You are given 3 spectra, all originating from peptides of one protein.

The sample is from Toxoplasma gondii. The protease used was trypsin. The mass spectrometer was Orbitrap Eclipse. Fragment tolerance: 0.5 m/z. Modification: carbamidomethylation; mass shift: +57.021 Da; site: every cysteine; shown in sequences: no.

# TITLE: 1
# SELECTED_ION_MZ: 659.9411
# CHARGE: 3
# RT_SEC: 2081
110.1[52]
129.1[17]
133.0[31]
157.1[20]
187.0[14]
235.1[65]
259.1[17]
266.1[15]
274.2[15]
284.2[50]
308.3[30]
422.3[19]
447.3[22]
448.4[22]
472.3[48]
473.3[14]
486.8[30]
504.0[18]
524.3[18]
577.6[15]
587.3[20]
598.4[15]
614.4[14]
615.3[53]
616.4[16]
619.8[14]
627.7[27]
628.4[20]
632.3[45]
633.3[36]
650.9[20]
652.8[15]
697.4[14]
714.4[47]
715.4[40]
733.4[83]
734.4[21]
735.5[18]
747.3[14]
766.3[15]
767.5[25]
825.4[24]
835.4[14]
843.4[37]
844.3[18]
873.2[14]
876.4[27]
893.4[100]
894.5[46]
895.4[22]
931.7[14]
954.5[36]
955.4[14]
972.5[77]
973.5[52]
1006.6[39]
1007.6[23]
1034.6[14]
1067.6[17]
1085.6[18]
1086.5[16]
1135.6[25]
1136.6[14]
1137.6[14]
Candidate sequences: {"HPGYCVEELCTCGMHK": 0.99}
Annotation: y(2) +HK (284.2), y(4) +GM (472.3), y(5) +C (632.3), y(6) +T (733.4), y(7) +C (893.4), y(7)^2 (447.3), y(8) +L (1006.6), y(8)^2 (504.0), y(9) +E (1135.6), b(2) +HP (235.1), b(5) +GYC (615.3), b(5)^2 (308.3), b(6) +V (714.4), b(7) +E (843.4), b(8) +E (972.5), b(8)^2 (486.8), b(9) +L (1085.6), y(7)-NH3 (876.4), b(3)-H2O (274.2), b(7)-H2O (825.4), b(8)-H2O (954.5), a(5) (587.3), b(7)^2 or y(10)^3 (422.3), immonium H (110.1), y(4) isotope (473.3), b(5) isotope (616.4), y(6) isotope (734.4), b(7) isotope (844.3), y(7) isotope (894.5), b(8)-H2O isotope (955.4), b(8) isotope (973.5), y(8) isotope (1007.6), y(9) isotope (1136.6)

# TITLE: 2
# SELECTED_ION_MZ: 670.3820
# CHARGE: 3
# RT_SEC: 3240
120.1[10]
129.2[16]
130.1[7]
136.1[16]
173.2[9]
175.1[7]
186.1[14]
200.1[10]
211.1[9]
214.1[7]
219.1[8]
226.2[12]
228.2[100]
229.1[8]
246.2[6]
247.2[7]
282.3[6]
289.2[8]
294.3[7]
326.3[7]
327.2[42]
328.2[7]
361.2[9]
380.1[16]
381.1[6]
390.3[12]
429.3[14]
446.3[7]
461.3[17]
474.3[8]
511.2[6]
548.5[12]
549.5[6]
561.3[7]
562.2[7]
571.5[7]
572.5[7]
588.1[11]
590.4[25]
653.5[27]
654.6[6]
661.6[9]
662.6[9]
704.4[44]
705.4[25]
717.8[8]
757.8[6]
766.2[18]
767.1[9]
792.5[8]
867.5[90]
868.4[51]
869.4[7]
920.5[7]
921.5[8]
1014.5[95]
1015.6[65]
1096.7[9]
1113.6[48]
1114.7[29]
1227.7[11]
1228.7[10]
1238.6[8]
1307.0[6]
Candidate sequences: {"TDYVPKPLPEVAKPVEVK": 0.99}
Annotation: y(2) +VK (246.2), y(4) +VE (474.3), y(5) +P (571.5), y(10)^2 (548.5), y(12)^2 +PL (653.5), y(13)^2 +K (717.8), y(14)^2 +P (766.2), y(14)^3 (511.2), b(3) +TDY (380.1), b(6) +VPK (704.4), y(1)-H2O (129.2), y(2)-H2O (228.2), b(4)-H2O (461.3), immonium Y (136.1), b(3) isotope (381.1), b(6) isotope (705.4)

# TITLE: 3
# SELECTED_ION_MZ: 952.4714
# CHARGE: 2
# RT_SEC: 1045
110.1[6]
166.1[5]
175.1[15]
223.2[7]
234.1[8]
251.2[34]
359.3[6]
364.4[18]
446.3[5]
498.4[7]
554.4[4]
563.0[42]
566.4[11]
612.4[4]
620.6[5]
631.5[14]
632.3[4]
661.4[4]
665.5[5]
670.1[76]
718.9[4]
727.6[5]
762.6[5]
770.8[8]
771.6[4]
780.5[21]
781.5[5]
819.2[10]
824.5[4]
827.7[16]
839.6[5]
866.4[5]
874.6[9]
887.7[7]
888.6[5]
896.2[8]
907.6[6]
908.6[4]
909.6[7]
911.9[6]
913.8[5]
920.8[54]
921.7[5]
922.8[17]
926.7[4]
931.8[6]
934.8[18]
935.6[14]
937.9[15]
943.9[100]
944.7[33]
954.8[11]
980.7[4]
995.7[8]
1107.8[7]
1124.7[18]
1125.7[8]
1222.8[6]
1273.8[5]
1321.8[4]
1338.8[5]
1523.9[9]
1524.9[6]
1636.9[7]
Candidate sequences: {"LHLSDVDEAHRGQSPSR": 0.99}
Annotation: y(1) +R (175.1), y(3) +PS (359.3), y(4) +S (446.3), y(6) +GQ (631.5), y(9) +AHR (995.7), y(9)^2 (498.4), y(10) +E (1124.7), y(10)^2 (563.0), y(11)^2 +D (620.6), y(12) +V (1338.8), y(12)^2 (670.1), y(13)^2 +D (727.6), y(15)^2 +LS (827.7), y(16)^2 +H (896.2), b(2) +LH (251.2), b(3) +L (364.4), b(5) +SD (566.4), b(6) +V (665.5), b(7) +D (780.5), b(8) +E (909.6), b(9) +A (980.7), b(11) +HR (1273.8), y(8)-NH3 (907.6), y(10)-NH3 (1107.8), y(11)-NH3 (1222.8), y(12)-NH3 (1321.8), y(15)-NH3 (1636.9), a(2) (223.2), parent-H2O^2 (943.9), immonium H (110.1), y(6) isotope (632.3), b(7) isotope (781.5), y(10) isotope (1125.7)

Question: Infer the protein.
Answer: Microtubule associated protein SPM1 (SPM1, S8F1Y1).

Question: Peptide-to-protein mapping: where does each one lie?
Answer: LHLSDVDEAHRGQSPSR (103-119), HPGYCVEELCTCGMHK (120-135), TDYVPKPLPEVAKPVEVK (217-234).

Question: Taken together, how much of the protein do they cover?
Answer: 51/351 residues (15%).